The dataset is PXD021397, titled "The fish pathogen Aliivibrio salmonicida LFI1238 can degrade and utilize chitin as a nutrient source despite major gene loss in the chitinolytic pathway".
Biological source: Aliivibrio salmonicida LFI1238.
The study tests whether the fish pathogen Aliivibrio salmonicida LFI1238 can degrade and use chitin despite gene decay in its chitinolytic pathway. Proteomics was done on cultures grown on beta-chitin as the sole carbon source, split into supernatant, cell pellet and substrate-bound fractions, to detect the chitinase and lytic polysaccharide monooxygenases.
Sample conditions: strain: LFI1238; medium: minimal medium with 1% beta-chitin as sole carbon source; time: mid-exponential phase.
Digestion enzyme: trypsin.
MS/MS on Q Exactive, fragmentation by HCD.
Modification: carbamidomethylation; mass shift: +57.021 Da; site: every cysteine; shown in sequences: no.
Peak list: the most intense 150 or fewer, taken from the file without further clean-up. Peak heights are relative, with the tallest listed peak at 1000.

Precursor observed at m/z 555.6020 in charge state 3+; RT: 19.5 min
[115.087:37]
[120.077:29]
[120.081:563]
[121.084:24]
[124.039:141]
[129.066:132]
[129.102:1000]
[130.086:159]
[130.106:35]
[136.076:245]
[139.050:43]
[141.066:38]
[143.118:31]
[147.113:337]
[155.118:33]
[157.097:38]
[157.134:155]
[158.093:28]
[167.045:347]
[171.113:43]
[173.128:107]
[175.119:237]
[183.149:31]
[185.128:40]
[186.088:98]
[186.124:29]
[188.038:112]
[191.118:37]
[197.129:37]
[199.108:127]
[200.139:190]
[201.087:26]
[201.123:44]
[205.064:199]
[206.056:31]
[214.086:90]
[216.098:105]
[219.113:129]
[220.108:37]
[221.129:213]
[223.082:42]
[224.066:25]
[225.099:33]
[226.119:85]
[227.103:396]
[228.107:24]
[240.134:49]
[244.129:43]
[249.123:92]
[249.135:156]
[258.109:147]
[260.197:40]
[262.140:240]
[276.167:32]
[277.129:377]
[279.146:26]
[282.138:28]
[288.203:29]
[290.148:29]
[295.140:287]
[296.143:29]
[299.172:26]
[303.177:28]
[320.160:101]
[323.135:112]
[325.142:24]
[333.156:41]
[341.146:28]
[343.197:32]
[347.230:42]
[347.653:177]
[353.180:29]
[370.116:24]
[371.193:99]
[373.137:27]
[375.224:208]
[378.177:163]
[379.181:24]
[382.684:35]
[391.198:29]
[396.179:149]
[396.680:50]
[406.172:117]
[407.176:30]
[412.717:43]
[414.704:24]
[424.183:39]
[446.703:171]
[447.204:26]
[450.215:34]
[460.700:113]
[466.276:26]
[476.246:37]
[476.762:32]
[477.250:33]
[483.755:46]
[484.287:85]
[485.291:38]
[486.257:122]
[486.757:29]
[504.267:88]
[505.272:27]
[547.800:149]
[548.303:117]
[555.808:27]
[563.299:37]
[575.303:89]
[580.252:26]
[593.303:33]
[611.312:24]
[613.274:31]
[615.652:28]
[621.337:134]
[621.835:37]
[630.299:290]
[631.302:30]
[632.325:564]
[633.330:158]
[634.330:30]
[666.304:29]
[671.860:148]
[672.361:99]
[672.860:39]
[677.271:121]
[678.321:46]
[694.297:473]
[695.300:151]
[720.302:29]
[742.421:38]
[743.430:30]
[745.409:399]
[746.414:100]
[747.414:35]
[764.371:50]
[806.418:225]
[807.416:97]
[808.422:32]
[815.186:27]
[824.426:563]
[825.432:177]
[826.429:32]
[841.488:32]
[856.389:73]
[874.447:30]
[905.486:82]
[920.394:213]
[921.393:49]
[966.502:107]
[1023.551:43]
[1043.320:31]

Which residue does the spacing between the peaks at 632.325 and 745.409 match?
Observed 113.084, residue mass 113.084, matched to leucine or isoleucine (L/I).

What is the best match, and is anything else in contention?
#1 FM[+15.9949]RENPEIGAELDK - 99%

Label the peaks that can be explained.
m/z 120.081: F immonium
m/z 121.084: F immonium isotope
m/z 129.102: y1-H2O
m/z 130.086: y1-NH3
m/z 130.106: y1-H2O isotope
m/z 147.113: y1
m/z 244.129: y2-H2O
m/z 258.109: internal-GAE
m/z 262.140: y2
m/z 323.135: internal-ENP-H2O
m/z 341.146: internal-ENP
m/z 347.653: b5²⁺
m/z 371.193: internal-EIGA
m/z 375.224: y3
m/z 396.179: b6²⁺
m/z 396.680: b6²⁺ isotope
m/z 460.700: b7²⁺
m/z 486.257: y9²⁺
m/z 486.757: y9²⁺ isotope
m/z 504.267: y4
m/z 505.272: y4 isotope
m/z 575.303: y5
m/z 580.252: b4
m/z 630.299: b5-CH4SO
m/z 631.302: b5-CH4SO isotope
m/z 632.325: y6
m/z 633.330: y6 isotope
m/z 634.330: y6 2nd isotope
m/z 666.304: a5
m/z 677.271: b5-NH3
m/z 694.297: b5
m/z 695.300: b5 isotope
m/z 745.409: y7
m/z 746.414: y7 isotope
m/z 747.414: y7 2nd isotope
m/z 874.447: y8
m/z 920.394: b7
m/z 921.393: b7 isotope